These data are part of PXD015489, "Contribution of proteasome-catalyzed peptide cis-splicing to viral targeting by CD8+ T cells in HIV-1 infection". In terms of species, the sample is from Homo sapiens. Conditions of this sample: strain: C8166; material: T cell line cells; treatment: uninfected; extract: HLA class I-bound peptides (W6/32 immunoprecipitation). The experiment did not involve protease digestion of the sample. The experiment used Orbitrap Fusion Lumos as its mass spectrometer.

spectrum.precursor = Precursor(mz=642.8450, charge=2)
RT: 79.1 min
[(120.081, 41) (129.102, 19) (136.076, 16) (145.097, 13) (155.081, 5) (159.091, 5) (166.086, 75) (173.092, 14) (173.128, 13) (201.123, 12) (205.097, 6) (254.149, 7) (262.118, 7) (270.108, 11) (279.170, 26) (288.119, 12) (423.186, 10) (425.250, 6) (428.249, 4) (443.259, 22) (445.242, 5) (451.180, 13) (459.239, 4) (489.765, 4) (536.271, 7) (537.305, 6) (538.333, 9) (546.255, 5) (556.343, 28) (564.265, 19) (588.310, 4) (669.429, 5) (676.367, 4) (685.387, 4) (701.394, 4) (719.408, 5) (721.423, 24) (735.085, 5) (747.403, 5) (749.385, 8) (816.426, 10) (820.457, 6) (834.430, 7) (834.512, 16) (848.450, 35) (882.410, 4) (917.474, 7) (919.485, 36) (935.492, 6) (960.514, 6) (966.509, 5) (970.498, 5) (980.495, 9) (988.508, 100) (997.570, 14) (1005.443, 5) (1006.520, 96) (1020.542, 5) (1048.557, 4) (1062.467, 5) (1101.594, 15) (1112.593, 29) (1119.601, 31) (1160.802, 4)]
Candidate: ATDYLKGVASLF
Estimated confidence: near certain, 99%
Lower-ranked matches: n/a
Chemical formula: C60H93N13O18
Error: -0.5 ppm
Backbone bonds with an ion: 9 of 11
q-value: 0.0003
From protein: Sodium/hydrogen exchanger 5 (SLC9A5, Q14940)
Location: 237-248
Organism: Homo sapiens
Assigned peaks:
120.081  imm F
136.076  imm Y
145.097  a2
155.081  b2-H2O
166.086  y1
173.092  b2
173.128  int SL-CO
201.123  int SL
270.108  b3-H2O
279.170  y2
288.119  b3
423.186  a4
451.180  b4
536.271  a5
546.255  b5-H2O
564.265  b5
721.423  y7
749.385  b7
820.457  a8
834.512  y8
848.450  b8
919.485  b9
988.508  b10-H2O
997.570  y9
1006.520  b10
1101.594  b11-H2O
1112.593  y10
1119.601  b11